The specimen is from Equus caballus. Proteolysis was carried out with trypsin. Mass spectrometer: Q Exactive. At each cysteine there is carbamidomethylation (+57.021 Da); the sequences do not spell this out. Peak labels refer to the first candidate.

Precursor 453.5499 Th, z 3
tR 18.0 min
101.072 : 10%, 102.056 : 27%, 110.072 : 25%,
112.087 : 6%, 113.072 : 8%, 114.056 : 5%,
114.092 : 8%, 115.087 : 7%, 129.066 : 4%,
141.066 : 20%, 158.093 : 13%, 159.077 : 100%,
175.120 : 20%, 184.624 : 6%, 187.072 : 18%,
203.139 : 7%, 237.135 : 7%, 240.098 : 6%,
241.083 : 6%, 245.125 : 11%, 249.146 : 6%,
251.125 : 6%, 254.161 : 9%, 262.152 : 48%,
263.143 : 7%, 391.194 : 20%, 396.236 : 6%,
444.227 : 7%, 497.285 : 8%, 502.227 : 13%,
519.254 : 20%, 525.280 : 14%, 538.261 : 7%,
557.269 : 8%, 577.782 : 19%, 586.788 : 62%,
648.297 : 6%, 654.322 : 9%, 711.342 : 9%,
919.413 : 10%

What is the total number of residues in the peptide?
Number of residues: 12.

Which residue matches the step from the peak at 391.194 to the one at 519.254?
Subtraction gives 128.060, which matches the residue mass of glutamine (Q) (128.059).

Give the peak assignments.
a2 (159.077), y10^2 (586.788), y2 (262.152), imm(E) (102.056), y4 (519.254), y1 (175.120), y3 (391.194), y10-18^2 (577.782), b2 (187.072), internal PRAAE (525.280), y4-17 (502.227), y1-17 (158.093), y2-17 (245.125), y8 (919.413), imm(Q) (101.072), internal PR (254.161), b7 (711.342), internal PRAAEE (654.322), y9^2 (538.261), imm(R-17) (112.087), y4-18^2 (251.125), y5 (648.297), internal APRA (396.236)

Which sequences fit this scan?
DAPRAAEEQESR - 99%

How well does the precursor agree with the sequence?
Theory gives m/z 453.5480; the error is then +4.2 ppm.